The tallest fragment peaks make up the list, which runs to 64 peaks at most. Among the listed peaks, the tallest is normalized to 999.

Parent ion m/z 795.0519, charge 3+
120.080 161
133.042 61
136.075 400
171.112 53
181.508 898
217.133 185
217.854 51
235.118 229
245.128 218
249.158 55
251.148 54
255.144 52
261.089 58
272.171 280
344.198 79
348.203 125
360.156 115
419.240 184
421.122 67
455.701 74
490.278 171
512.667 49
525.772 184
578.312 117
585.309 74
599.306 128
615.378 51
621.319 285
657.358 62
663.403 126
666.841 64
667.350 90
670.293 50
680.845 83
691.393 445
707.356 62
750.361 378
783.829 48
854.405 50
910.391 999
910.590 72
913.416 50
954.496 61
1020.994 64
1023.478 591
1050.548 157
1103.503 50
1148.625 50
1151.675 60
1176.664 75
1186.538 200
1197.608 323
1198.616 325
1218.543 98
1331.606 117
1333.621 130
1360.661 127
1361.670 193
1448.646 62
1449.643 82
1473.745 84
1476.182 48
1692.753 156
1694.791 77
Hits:
1. PFVPHIPFDFYLC(cam)EMAFPR	confident
Elemental formula: C116H159N25O26S2; Precursor mass error: +0.4 ppm; Intensity explained: 76%; Cleavages seen: 14 of 18; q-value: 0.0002; Taxon: Homo sapiens; Observed mass: 2382.134 Da
Identified fragments:
mz,ion
120.080,immonium F
133.042,immonium C(cam)
136.075,immonium Y
217.133,a_2
235.118,PH internal
245.128,b_2
251.148,HI internal
255.144,y_2-NH3
261.089,EM internal
272.171,y_2
344.198,b_3
348.203,PHI internal
360.156,PFD internal
419.240,y_3
421.122,C(cam)EM internal
455.701,y_7(2+)
490.278,y_4
525.772,b_9(2+)
578.312,b_5
599.306,b_10(2+)
621.319,y_5
663.403,a_6
680.845,b_11(2+)
691.393,b_6
707.356,PHIPFD internal
750.361,y_6
910.391,y_7
1023.478,y_8
1050.548,b_9
1186.538,y_9
1197.608,b_10
1198.616,b_10 isotope
1333.621,y_10
1360.661,b_11
1361.670,b_11 isotope
1448.646,y_11
1449.643,y_11 isotope
1473.745,b_12
1692.753,y_13

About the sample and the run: The sample comes from Homo sapiens. Conditions of this sample: strain: HEK293T; material: cells; genotype: overexpression of FLAG-tagged LARS; extract: anti-FLAG affinity purification, in-gel digest of LARS band. The digesting enzyme was trypsin. The instrument used was Orbitrap Eclipse.